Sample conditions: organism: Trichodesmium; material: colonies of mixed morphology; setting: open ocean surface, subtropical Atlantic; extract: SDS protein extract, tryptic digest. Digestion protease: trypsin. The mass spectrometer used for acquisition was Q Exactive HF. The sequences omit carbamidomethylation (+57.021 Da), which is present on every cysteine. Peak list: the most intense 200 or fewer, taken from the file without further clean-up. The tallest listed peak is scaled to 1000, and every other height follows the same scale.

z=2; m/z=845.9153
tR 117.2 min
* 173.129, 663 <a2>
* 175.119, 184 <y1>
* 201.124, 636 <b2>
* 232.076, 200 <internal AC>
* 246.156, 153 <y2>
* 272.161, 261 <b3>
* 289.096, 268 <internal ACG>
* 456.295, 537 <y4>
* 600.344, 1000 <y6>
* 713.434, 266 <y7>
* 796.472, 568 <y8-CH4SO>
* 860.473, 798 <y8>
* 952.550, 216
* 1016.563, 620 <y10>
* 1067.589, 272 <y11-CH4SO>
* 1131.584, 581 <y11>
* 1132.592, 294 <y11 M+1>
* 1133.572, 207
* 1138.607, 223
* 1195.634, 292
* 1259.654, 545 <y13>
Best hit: SIACGADGVM[Oxidation]IGSPIAR (confidence 99%)
Explained intensity: 89%; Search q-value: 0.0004; Observed mass: 1689.816 Da; Residues whose order the peaks leave open: S1-I2, G5-A6, G8-V9, G12-S13, P14-I15